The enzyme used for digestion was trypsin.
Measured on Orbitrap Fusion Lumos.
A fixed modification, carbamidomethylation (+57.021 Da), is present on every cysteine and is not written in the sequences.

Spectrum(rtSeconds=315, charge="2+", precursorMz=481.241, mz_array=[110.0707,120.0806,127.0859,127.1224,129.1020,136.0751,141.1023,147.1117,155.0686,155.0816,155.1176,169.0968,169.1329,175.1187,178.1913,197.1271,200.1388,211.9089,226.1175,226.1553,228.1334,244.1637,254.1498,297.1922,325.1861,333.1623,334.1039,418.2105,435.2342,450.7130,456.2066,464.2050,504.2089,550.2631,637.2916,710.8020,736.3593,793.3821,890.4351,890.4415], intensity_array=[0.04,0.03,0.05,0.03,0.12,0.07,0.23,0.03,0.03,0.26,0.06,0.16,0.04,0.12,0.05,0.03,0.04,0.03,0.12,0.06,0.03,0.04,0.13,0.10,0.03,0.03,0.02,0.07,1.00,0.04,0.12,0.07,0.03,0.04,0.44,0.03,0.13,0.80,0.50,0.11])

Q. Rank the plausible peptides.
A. APGVSDPYR
Certainty: firm

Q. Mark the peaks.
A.
435.2342 y3
793.3821 y7
890.4351 y8
637.2916 y5
155.0816 int. PG
141.1023 a2
169.0968 b2
736.3593 y6
254.1498 int. PGV
456.2066 int. PGVSD
226.1175 b3
175.1187 y1
297.1922 a4
418.2105 y3-NH3
136.0751 imm. Y
127.0859 int. PG-CO
550.2631 y4
325.1861 b4